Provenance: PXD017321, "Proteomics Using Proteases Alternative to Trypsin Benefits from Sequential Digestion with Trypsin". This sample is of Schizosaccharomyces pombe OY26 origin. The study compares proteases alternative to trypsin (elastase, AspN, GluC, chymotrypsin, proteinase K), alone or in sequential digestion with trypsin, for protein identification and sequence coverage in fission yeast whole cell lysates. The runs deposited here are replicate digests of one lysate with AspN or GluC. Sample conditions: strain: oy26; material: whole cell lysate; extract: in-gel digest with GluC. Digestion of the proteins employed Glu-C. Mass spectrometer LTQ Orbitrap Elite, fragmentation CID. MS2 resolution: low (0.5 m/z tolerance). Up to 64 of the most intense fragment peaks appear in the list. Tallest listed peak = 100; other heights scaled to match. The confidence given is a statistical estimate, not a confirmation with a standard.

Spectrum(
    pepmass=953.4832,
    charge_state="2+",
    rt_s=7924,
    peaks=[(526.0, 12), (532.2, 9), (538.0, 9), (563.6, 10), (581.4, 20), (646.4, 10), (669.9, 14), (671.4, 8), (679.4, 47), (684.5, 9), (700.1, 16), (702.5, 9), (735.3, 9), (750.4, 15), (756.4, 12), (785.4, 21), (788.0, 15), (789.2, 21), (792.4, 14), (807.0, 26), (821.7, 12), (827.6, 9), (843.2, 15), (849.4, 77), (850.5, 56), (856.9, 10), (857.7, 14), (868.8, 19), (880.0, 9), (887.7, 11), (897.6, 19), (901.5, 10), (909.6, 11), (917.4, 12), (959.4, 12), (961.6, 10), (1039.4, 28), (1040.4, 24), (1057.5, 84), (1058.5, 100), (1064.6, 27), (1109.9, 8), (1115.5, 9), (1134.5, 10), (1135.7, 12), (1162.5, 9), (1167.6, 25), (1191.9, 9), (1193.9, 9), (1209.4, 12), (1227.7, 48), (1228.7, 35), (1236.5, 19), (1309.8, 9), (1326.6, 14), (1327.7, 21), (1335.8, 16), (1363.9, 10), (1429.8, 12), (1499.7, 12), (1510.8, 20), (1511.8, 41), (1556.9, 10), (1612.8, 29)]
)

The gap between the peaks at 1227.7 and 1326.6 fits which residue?
Taking the difference yields 98.9, in agreement with valine (V), residue mass 99.1.

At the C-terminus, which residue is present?
Glutamate (E)

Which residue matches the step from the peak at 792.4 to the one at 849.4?
The gap equals 57.0 and corresponds to glycine (G), which has a residue mass of 57.0.

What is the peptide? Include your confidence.
NAPIFQTADVGIVGDLFE
Confidence: 0.99

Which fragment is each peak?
{"671.4": "b6", "679.4": "y6", "792.4": "y7", "849.4": "y8", "1057.5": "b10", "1134.5": "y11", "1227.7": "b12", "1228.7": "b12 isotope", "1326.6": "b13", "1510.8": "y14"}